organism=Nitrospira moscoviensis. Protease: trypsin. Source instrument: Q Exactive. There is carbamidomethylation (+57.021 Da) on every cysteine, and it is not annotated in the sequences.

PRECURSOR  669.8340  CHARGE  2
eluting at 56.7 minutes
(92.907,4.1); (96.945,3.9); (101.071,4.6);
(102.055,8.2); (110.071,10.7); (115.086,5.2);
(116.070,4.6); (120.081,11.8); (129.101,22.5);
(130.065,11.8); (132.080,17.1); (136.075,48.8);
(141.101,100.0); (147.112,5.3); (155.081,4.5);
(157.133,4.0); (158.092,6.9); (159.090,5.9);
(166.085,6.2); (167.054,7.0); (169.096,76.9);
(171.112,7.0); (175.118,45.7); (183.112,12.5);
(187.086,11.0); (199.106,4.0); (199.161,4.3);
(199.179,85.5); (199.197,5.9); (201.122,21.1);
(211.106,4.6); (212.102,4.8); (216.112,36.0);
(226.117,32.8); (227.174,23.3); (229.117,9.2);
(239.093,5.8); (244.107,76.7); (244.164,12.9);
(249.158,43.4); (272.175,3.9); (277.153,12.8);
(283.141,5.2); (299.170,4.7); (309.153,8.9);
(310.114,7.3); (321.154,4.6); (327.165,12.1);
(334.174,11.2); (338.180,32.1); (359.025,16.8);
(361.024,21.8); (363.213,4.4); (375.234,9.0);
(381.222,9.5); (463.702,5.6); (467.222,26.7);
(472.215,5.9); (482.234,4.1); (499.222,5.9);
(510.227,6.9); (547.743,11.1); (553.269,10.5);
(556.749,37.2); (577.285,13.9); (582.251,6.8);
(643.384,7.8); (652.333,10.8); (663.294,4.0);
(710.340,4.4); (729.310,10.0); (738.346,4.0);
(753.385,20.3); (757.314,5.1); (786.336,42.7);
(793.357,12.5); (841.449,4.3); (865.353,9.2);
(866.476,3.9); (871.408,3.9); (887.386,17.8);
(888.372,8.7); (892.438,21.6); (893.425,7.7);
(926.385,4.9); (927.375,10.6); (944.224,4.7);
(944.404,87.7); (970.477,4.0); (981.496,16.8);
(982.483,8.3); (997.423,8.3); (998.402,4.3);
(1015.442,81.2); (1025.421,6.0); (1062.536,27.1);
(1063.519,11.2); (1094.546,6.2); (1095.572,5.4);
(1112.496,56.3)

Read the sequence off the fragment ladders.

The 2+ precursor at m/z 669.8340 corresponds to a neutral mass of 1337.653 Da.

We read the y series from the C-terminus, starting from water plus a proton (19.018):
y1 175.118: +156.100 = R
y2 338.180: +163.062 = Y
y3 467.222: +129.042 = E
y4 582.251: +115.029 = D
y5 729.310: +147.059 = F
y6 786.336: +57.026 = G
y7 887.386: +101.050 = T
y8 944.404: +57.018 = G
y9 1015.442: +71.038 = A
y10 1112.496: +97.054 = P
The gap from the last y ion to the whole peptide (MH+) is 226.16, which corresponds to a gap consistent with L/I + L/I

The steps fix {226.16}PAGTGFDEYR, where a mass stands for residues that they leave open.

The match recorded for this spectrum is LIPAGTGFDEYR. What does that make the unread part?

226.16 Da is LI, whose residues add up to 226.168.
Its calculated mass is 1337.662 Da, and the precursor gives 1337.653.

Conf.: 0.99
Marked peaks: 102.055 -> imm. E, 120.081 -> imm. F, 136.075 -> imm. Y, 141.101 -> int(PA-28), 158.092 -> y1-17, 169.096 -> int(PA), 175.118 -> y1, 199.179 -> a2, 226.117 -> int(PAG), 227.174 -> b2, 321.154 -> y2-17, 327.165 -> int(PAGT), 338.180 -> y2, 463.702 -> y8-18^2+, 467.222 -> y3, 499.222 -> y9-18^2+, 547.743 -> y10-18^2+, 556.749 -> y10^2+, 582.251 -> y4, 729.310 -> y5, 786.336 -> y6, 887.386 -> y7, 927.375 -> y8-17, 944.404 -> y8, 997.423 -> y9-18, 1015.442 -> y9, 1112.496 -> y10